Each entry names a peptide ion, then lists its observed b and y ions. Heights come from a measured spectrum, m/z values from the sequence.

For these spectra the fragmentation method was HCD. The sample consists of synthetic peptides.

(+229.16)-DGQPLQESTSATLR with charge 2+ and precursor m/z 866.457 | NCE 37
[175.119, 100][y(1)+] [288.203, 5][y(2)+] [345.197, 36][b(1)+]
[389.251, 6][y(3)+] [402.219, 25][b(2)+] [460.288, 6][y(4)+]
[530.277, 86][b(3)+] [547.320, 5][y(5)+] [627.330, 8][b(4)+]
[648.367, 5][y(6)+] [735.400, 25][y(7)+] [740.414, 27][b(5)+]
[864.442, 11][y(8)+] [868.473, 18][b(6)+] [992.501, 12][y(9)+]
[997.515, 16][b(7)+] [1084.547, 7][b(8)+] [1105.585, 6][y(10)+]
[1185.595, 7][b(9)+] [1202.638, 59][y(11)+] [1272.627, 4][b(10)+]
[1330.696, 3][y(12)+] [1343.664, 4][b(11)+] [1387.718, 33][y(13)+]
[1444.712, 3][b(12)+]

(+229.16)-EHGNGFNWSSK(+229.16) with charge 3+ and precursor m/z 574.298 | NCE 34
[248.639, 7][b(2)++] [277.150, 7][b(3)++] [334.172, 27][b(4)++]
[359.213, 10][b(1)+] [362.682, 68][b(5)++] [376.276, 27][y(1)+]
[436.217, 14][b(6)++] [463.308, 68][y(2)+] [493.238, 31][b(7)++]
[496.272, 15][b(2)+] [550.340, 100][y(3)+] [553.293, 9][b(3)+]
[586.278, 2][b(8)++] [667.336, 10][b(4)+] [724.358, 14][b(5)+]
[736.419, 27][y(4)+] [850.462, 15][y(5)+] [871.426, 9][b(6)+]
[985.469, 11][b(7)+]

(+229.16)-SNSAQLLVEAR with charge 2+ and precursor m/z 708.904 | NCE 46
[175.119, 63][y(1)+] [246.156, 70][y(2)+] [317.202, 15][b(1)+]
[375.199, 6][y(3)+] [431.245, 15][b(2)+] [474.267, 5][y(4)+]
[518.277, 40][b(3)+] [587.351, 6][y(5)+] [589.314, 46][b(4)+]
[700.435, 3][y(6)+] [717.373, 100][b(5)+] [828.494, 3][y(7)+]
[830.457, 30][b(6)+] [899.531, 3][y(8)+] [943.541, 8][b(7)+]
[986.563, 3][y(9)+] [1100.606, 2][y(10)+]

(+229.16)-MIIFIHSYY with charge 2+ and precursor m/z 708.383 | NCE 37
[182.081, 1][y(1)+] [345.145, 2][y(2)+] [361.211, 9][b(1)+]
[474.295, 19][b(2)+] [492.799, 9][b(6)++] [536.315, 8][b(7)++]
[569.235, 4][y(4)+] [587.379, 47][b(3)+] [617.846, 2][b(8)++]
[734.447, 100][b(4)+] [847.531, 70][b(5)+]

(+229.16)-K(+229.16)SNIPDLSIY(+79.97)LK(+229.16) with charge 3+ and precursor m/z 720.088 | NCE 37
[337.734, 3][b(2)++] [376.276, 56][y(1)+] [394.755, 63][b(3)++]
[423.240, 7][y(4)++] [451.297, 38][b(4)++] [489.360, 22][y(2)+]
[499.824, 3][b(5)++] [557.337, 100][b(6)++] [587.428, 4][b(1)+]
[613.879, 23][b(7)++] [629.338, 2][y(8)++] [657.395, 22][b(8)++]
[713.937, 6][b(9)++] [732.389, 35][y(3)+] [788.503, 16][b(3)+]
[835.452, 6][b(10)++] [845.474, 10][y(4)+] [891.994, 3][b(11)++]
[901.587, 13][b(4)+] [932.506, 19][y(5)+] [1045.590, 11][y(6)+]
[1113.667, 8][b(6)+] [1257.669, 14][y(8)+] [1313.783, 3][b(8)+]

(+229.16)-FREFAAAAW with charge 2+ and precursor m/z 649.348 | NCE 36
[205.097, 75][y(1)+] [276.134, 36][y(2)+] [347.171, 1][y(3)+]
[377.239, 2][b(1)+] [405.229, 7][b(4)++] [440.748, 17][b(5)++]
[476.266, 59][b(6)++] [511.785, 100][b(7)++] [547.303, 52][b(8)++]
[662.382, 3][b(3)+] [809.451, 2][b(4)+] [880.488, 6][b(5)+]
[921.458, 1][y(8)+] [951.525, 16][b(6)+] [1022.562, 19][b(7)+]
[1093.599, 12][b(8)+]

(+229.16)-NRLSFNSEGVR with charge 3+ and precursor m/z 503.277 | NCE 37
[175.119, 69][y(1)+] [250.661, 21][b(2)++] [274.187, 2][y(2)+]
[307.203, 3][b(3)++] [331.209, 51][y(3)+] [344.213, 7][b(1)+]
[350.719, 6][b(4)++] [424.253, 5][b(5)++] [460.251, 16][y(4)+]
[481.274, 22][b(6)++] [500.314, 1][b(2)+] [524.790, 25][b(7)++]
[547.283, 41][y(5)+] [582.810, 4][y(10)++] [589.312, 53][b(8)++]
[617.823, 100][b(9)++] [661.326, 44][y(6)+] [667.357, 26][b(10)++]
[700.430, 2][b(4)+] [808.395, 20][y(7)+] [847.499, 2][b(5)+]
[895.427, 24][y(8)+] [961.542, 3][b(6)+] [1008.511, 15][y(9)+]
[1048.574, 2][b(7)+] [1177.616, 3][b(8)+] [1234.638, 9][b(9)+]